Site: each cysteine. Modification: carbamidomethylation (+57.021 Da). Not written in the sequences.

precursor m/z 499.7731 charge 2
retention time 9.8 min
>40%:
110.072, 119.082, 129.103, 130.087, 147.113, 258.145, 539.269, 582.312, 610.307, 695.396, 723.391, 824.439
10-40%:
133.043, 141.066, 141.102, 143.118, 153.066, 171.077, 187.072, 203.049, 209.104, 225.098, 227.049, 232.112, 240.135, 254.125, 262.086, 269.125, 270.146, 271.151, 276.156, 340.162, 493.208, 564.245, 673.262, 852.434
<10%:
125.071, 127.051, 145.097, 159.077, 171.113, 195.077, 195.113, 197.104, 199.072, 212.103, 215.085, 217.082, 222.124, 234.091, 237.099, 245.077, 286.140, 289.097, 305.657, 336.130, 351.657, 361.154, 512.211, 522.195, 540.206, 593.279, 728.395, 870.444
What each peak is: {"147.113": "y1 +K", "276.156": "y2 +E", "728.395": "y7", "271.151": "b2 +NR", "539.269": "b5 +PGN", "610.307": "b6 +A", "305.657": "b6++", "723.391": "b7 +L", "852.434": "b8 +E", "129.103": "y1-H2O", "130.087": "y1-NH3", "258.145": "y2-H2O", "254.125": "b2-NH3", "593.279": "b6-NH3", "582.312": "a6", "695.396": "a7", "824.439": "a8", "269.125": "int(PGN)", "340.162": "int(PGNA)"}
Candidate sequences: {"NRPGNALEK": "near certain, 99%"}
Mods: none | Explained intensity: 58% | Stretches of unproven order: N1-R2, P3-N5

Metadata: This sample is of Mus musculus origin. Sample conditions: strain: C57BL/6J; material: isolated lung alveolar type 2 cells; genotype: Sftpc I73T knock-in (I73T/CreERT). Peptides were generated by digestion with trypsin. Fragment spectra were generated by HCD and measured on Q Exactive HF.